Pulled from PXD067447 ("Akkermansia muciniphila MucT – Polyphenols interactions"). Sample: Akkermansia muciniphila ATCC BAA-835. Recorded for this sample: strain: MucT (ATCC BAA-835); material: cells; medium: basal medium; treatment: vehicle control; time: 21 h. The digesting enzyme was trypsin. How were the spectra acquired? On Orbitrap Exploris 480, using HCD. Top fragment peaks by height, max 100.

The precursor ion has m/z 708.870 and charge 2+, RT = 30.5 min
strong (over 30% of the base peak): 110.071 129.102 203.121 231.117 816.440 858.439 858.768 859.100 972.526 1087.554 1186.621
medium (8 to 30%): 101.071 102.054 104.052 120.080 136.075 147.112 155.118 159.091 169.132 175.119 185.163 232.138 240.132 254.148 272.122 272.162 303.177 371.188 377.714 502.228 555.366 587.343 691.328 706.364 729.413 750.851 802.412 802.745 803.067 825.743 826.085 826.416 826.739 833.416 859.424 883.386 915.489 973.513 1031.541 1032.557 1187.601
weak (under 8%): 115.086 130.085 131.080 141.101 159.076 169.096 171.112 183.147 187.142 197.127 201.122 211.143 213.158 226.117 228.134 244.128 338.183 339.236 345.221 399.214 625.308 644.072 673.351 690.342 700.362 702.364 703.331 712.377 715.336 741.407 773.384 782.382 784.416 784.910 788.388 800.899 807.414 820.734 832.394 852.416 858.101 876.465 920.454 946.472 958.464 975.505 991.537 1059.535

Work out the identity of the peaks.
175.119: y1; 232.138: y2; 345.221: y3; 555.366: y5; 729.413: y6; 816.440: y7; 972.526: y9; 1087.554: y10; 1186.621: y11; 231.117: b2; 502.228: b5; 712.377: y6-NH3; 203.121: a2; 700.362: p-NH3++; 226.117: int. GVS-H2O; 244.128: int. GVS; 272.122: int. VDG; 104.052: imm M

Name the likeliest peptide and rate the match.
VMVDGVSC[Propionamide]PLLGR (strong, 90%)